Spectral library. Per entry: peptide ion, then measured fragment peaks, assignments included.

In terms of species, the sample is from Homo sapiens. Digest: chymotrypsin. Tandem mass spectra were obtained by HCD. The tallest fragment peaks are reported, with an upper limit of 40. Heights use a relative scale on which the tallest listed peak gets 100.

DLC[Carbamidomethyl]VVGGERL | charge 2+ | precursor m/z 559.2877
• 120.081;3
• 129.102;4
• 133.043;33 <imm C(cam)>
• 136.076;3
• 148.507;4
• 166.086;2
• 178.316;15
• 178.322;7
• 182.081;3
• 201.123;41 <a2>
• 215.139;3
• 229.118;15 <b2>
• 229.155;3
• 232.111;23 <C[Carbamidomethyl]V-CO internal>
• 242.150;2
• 246.145;6
• 260.106;15 <C[Carbamidomethyl]V internal>
• 271.176;2 <y2-NH3>
• 288.203;5 <y2>
• 298.140;24
• 359.175;4 <C[Carbamidomethyl]VV internal>
• 361.154;4 <a3>
• 369.213;3
• 389.149;38 <b3>
• 397.208;17
• 400.193;2 <GGER internal>
• 418.205;9
• 445.232;3 <y8²⁺>
• 474.267;8 <y4>
• 488.218;6 <b4>
• 514.262;3 <y5-NH3>
• 517.273;9
• 531.288;77 <y5>
• 613.330;3 <y6-NH3>
• 616.342;3
• 630.357;100 <y6>
• 729.425;50 <y7>
• 776.373;2
• 889.455;41 <y8>
• 1012.523;3
Assignment confidence: 99%